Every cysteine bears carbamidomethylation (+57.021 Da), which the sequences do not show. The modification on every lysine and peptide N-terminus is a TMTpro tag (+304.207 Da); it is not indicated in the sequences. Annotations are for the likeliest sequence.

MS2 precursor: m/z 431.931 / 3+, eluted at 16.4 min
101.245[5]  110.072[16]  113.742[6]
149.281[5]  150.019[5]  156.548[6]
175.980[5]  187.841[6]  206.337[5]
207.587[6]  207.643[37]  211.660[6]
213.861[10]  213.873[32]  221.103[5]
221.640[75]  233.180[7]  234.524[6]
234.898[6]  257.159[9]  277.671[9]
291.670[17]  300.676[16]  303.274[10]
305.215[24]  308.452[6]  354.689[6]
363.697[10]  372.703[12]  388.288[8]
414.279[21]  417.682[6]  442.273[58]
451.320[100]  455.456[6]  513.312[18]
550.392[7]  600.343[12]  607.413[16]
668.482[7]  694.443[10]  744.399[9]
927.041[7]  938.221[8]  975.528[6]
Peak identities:
- y1, 451.320
- b1^2+, 221.640
- b1, 442.273
- intact tag, 305.215
- a1, 414.279
- b2, 513.312
- b3-H2O^2+, 291.670
- imm H, 110.072
- y3, 607.413
- b3^2+, 300.676
- b3, 600.343
- b5^2+, 372.703
- b5-H2O^2+, 363.697
- y4, 694.443
- b2^2+, 257.159
- b5, 744.399
- y2, 550.392
ID: HASSGVK - high, 99%
PTMs: only the fixed ones; Elemental formula: C44[13C]14H98N12[15N]4O16; Bonds covered: 6 of 6; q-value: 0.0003; Taxon: Homo sapiens; Observed mass: 1292.771 Da; Residues the ladder does not order: none

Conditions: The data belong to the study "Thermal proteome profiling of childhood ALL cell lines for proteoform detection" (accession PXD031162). The sample was obtained from Homo sapiens. The proteins underwent trypsin digestion. Peptides were fragmented with HCD and the spectra were recorded on Q Exactive HF.